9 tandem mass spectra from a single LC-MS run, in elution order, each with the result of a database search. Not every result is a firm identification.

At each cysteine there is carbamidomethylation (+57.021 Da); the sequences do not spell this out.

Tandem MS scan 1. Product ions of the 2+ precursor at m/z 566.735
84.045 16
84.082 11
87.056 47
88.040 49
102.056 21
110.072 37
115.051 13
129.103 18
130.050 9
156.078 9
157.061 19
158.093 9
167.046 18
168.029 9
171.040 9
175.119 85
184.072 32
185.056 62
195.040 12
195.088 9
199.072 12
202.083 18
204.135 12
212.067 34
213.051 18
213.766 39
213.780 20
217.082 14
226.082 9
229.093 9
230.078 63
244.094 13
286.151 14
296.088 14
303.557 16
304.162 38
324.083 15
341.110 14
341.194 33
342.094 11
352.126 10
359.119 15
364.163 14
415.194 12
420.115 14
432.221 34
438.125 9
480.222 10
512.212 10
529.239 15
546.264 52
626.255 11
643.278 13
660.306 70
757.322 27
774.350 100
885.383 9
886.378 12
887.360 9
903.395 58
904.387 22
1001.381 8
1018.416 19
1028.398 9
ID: N(deam)NENNNQER
P(correct): 60%
Close rivals: NN(deam)ENNNQER (40%)
Annotated peaks (top candidate):
84.05: imm E-H2O
87.06: imm N
88.04: a1
102.06: imm E
158.09: y1-NH3
175.12: y1
202.08: a2
212.07: b2-H2O
213.05: b2-NH3
226.08: internal NE-H2O
229.09: internal NN
230.08: b2
244.09: internal NE
286.15: y2-H2O
304.16: y2
341.11: b3-H2O
342.09: b3-NH3
359.12: b3
415.19: y3-NH3
432.22: y3
529.24: y4-NH3
546.26: y4
643.28: y5-NH3
660.31: y5
757.32: y6-NH3
774.35: y6
885.38: y7-H2O
903.40: y7

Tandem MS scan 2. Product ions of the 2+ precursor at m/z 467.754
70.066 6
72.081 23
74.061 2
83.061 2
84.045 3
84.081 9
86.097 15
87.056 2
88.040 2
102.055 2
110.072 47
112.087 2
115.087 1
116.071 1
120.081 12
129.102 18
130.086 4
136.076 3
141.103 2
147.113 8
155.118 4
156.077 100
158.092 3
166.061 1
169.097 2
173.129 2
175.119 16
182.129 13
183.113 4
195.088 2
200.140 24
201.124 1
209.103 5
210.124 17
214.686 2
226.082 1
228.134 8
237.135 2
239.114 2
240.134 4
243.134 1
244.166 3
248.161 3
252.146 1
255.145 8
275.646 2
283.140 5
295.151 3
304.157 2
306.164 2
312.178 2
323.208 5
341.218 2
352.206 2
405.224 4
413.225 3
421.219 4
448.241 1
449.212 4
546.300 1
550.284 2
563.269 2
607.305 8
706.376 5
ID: NLVGHTHR at M+1
P(correct): 99%
Annotated peaks:
72.08: imm V
74.06: imm T
86.10: imm L/I
87.06: a1
110.07: imm H
112.09: imm R-NH3
158.09: y1-NH3
175.12: y1
195.09: internal GH
200.14: a2
210.12: b2-H2O
228.13: b2
239.11: internal HT
275.65: y4^2+
295.15: y2-NH3
304.16: y5^2+
312.18: y2
413.23: y3
550.28: y4
607.31: y5
706.38: y6

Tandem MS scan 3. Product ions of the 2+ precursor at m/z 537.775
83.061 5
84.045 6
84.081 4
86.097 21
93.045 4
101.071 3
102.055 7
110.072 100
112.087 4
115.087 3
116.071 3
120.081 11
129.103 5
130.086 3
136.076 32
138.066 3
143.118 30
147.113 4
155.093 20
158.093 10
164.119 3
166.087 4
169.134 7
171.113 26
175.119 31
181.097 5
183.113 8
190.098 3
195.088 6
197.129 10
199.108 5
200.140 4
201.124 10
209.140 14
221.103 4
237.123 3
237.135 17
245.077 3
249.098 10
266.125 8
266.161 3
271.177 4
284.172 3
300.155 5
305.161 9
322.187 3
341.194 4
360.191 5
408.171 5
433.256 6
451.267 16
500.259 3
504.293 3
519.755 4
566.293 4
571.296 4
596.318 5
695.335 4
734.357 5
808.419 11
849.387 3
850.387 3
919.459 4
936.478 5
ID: HQLEDYLR at M+1
P(correct): 99%
Annotated peaks:
84.05: imm E-H2O
86.10: imm L/I
101.07: imm Q
102.06: imm E
110.07: imm H
112.09: imm R-NH3
136.08: imm Y
158.09: y1-NH3
175.12: y1
245.08: internal ED
249.10: b2-NH3
266.13: b2
271.18: y2-NH3
433.26: y3-H2O
451.27: y3
566.29: y4
695.34: y5
808.42: y6
919.46: y7-NH3
936.48: y7

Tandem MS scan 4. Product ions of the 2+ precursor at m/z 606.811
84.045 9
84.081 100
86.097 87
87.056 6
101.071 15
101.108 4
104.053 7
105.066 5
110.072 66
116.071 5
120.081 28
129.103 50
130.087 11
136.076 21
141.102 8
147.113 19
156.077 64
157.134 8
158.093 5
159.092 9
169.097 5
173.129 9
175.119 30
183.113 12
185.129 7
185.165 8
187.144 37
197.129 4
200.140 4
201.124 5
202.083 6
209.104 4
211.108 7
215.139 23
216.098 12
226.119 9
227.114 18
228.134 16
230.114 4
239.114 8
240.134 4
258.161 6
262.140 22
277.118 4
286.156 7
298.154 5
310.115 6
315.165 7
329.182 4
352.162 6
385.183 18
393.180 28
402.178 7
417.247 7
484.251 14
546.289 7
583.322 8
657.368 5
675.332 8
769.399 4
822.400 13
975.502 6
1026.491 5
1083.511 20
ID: KGGFFEEIER at M+1
P(correct): 98%
Annotated peaks:
84.05: imm E-H2O
84.08: imm K-NH3
86.10: imm L/I
101.11: a1
120.08: imm F
158.09: y1-NH3
169.10: b2-NH3
175.12: y1
226.12: b3-NH3
417.25: y3
546.29: y4
675.33: y5
822.40: y6
1026.49: y8
1083.51: y9

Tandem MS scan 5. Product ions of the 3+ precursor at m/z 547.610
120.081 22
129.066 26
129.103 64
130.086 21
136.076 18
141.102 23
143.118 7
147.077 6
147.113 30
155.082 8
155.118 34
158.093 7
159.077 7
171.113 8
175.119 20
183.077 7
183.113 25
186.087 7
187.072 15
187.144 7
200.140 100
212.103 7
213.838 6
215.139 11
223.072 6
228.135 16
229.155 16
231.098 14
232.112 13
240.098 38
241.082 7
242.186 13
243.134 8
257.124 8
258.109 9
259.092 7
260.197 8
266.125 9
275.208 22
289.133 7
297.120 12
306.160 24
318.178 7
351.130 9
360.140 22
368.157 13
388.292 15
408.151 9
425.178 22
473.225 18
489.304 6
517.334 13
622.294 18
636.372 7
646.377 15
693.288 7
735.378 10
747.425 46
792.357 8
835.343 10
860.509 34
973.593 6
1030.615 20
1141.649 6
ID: HQLENIIVMDENGK at M+1
P(correct): 90%
Annotated peaks:
129.10: y1-H2O
130.09: y1-NH3
147.11: y1
266.13: b2
318.18: y3
622.29: b5
693.29: y6
735.38: b6
792.36: y7

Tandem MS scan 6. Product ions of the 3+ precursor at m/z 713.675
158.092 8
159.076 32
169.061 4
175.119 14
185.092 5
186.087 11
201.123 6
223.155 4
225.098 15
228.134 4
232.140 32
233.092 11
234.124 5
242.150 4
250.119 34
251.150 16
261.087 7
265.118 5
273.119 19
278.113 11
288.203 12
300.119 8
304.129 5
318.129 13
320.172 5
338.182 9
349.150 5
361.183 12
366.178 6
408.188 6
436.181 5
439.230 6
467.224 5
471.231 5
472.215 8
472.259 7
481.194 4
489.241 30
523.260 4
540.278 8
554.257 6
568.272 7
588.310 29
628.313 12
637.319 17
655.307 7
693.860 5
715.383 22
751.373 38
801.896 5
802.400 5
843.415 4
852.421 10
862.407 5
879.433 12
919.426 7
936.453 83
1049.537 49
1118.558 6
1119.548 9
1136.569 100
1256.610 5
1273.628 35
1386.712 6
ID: SANYTTDLHSLGQYVQEGR
P(correct): 99%
Annotated peaks:
158.09: y1-NH3
159.08: b2
175.12: y1
186.09: internal AN
201.12: internal SL
223.16: internal LH-CO
225.10: internal HS
228.13: internal VQ
232.14: y2
250.12: internal NY-CO
251.15: internal LH
265.12: internal YT
273.12: b3
278.11: internal NY
300.12: internal TTD-H2O
318.13: internal TTD
320.17: internal LHS-H2O
338.18: internal LHS
349.15: internal ANY
361.18: y3
366.18: internal DLH
408.19: a4
436.18: b4
467.22: internal TDLH
471.23: y4-H2O
472.22: y4-NH3
481.19: internal YTTD
489.24: y4
588.31: y5
628.31: y11-H2O^2+
637.32: y11^2+
693.86: y12^2+
751.37: y6
801.90: y14^2+
802.40: y14^2+ M+1
843.42: y15-H2O^2+
852.42: y15^2+
862.41: y7-NH3
879.43: y7
919.43: y8-NH3
936.45: y8
1049.54: y9
1118.56: y10-H2O
1119.55: y10-NH3
1136.57: y10
1256.61: y11-NH3
1273.63: y11
1386.71: y12

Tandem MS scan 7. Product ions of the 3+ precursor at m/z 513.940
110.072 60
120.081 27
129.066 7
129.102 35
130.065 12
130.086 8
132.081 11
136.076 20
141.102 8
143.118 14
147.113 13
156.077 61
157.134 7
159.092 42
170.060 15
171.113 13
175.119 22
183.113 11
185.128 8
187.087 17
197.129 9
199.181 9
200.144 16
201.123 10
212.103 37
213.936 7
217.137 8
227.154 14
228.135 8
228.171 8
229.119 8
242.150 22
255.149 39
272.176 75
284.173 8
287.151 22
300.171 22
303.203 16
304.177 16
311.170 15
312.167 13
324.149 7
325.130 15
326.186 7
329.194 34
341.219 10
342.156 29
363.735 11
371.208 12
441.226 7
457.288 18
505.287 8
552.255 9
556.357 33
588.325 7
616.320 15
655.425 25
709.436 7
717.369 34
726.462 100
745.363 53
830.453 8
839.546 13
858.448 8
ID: FRPSQEIIQVWH
P(correct): 99%
Annotated peaks:
110.07: imm H
120.08: imm F
156.08: y1
159.09: imm W
287.15: b2-NH3
304.18: b2
341.22: internal IQV
342.16: y2
441.23: y3
552.26: y4-NH3
588.33: a5
616.32: b5
717.37: a6
745.36: b6
830.45: a7
858.45: b7

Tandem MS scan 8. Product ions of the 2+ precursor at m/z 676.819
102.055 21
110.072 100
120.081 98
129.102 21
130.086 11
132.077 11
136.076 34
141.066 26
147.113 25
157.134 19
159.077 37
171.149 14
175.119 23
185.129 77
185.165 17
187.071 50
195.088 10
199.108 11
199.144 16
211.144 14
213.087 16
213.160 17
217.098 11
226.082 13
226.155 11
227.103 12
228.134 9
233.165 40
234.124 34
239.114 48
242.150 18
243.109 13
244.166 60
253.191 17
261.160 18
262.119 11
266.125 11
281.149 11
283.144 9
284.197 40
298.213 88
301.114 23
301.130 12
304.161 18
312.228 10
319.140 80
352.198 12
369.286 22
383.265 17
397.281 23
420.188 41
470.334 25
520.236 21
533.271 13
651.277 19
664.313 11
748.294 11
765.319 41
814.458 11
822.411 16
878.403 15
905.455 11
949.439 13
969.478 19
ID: GENFGALMITHY
P(correct): 99%
Annotated peaks:
102.06: imm E
110.07: imm H
120.08: imm F
136.08: imm Y
159.08: a2
187.07: b2
242.15: internal GAL
301.11: b3
301.13: y2-H2O
319.14: y2
352.20: internal ITH
420.19: y3
533.27: y4
664.31: y5
905.46: y8

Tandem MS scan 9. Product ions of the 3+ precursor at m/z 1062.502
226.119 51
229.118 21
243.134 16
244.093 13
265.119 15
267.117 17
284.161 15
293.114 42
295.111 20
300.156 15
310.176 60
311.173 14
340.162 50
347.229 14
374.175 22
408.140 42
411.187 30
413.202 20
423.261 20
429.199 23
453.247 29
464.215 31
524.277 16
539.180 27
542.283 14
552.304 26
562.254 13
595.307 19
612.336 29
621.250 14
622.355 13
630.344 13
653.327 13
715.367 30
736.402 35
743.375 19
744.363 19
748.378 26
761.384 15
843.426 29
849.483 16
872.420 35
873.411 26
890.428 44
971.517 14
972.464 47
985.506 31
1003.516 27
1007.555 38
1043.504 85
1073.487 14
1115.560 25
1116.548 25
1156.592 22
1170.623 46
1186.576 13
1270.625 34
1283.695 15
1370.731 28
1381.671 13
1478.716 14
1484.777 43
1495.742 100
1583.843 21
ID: QTVTSLMEIMYEDM(ox)PQNLAEQYEIYK at M+2
P(correct): 80%
Close rivals: QTVTSLMEIM(ox)YEDMPQNLAEQYEIYK at M+2 (10%)
Annotated peaks (top candidate):
226.12: internal PQ
243.13: internal EI
265.12: internal YE-CO
267.12: internal MY-CO
293.11: internal YE
295.11: internal MY
310.18: y2
311.17: b3-H2O
340.16: internal PQN
374.18: internal LME
408.14: internal YED
413.20: b4-NH3
423.26: y3
453.25: internal PQNL
539.18: internal MYED
552.30: y4
612.34: b6-H2O
630.34: b6
653.33: internal PQNLAE
715.37: y5
743.38: b7-H2O
744.36: b7-NH3
748.38: y12^2+
761.38: b7
843.43: y6
872.42: b8-H2O
873.41: b8-NH3
890.43: b8
972.46: y7
985.51: b9-H2O
1003.52: b9
1043.50: y8
1116.55: b10-H2O
1156.59: y9
1270.63: y10
1381.67: y11-NH3
1478.72: y12-NH3
1495.74: y12

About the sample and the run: Taxon: Staphylococcus aureus. Cells were lysed with lysostaphin and deoxycholate, reduced with TCEP, alkylated with chloroacetamide, precipitated with chloroform-methanol, digested with trypsin and desalted on C18. Analysis was by nanoLC reversed-phase C18 on a Q Exactive HF-X with nano-ESI. Sample conditions: strain: SA191REV (sequence type 239); material: cells; medium: LB. Proteins were subjected to digestion with trypsin.